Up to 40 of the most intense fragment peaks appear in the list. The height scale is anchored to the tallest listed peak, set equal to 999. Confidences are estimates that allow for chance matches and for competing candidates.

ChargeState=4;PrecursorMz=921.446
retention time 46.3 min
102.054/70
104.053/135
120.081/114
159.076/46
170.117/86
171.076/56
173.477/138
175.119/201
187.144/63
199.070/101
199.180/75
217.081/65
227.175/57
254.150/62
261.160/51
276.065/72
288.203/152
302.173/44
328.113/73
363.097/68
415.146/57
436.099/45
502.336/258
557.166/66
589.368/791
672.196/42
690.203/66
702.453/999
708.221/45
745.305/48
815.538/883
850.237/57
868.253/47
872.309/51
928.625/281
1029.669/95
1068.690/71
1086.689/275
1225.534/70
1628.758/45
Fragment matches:
175.119: y1 +R
288.203: y2 +I
502.336: y3 +K(hib)
589.368: y4 +S
702.453: y5 +I
815.538: y6 +L
928.625: y7 +L
1029.669: y8 +T
1086.689: y9 +G
217.081: b2 +ES
708.221: b6
868.253: b7 +C(cam)
1068.690: y9-H2O
199.070: b2-H2O
328.113: b3-H2O
415.146: b4-H2O
690.203: b6-H2O
850.237: b7-H2O
102.054: a1
159.076: int(GT)
199.180: int(LL-CO)
227.175: int(LL)
276.065: int(C(cam)D)
302.173: int(SK(hib))
363.097: int(SC(cam)D)
436.099: int(C(cam)DC(cam))
104.053: immonium M
120.081: immonium F
Call: ESESC(cam)DC(cam)LQGFQLTHSLGGGTGSGMGTLLISK(hib)IR
Reliability: about even
Alternative assignments: none close
Neutral mass: 3681.755 Da

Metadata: Taxonomy: Mus musculus. Digestion: trypsin. MS instrument: Q Exactive Plus | fragmentation: HCD.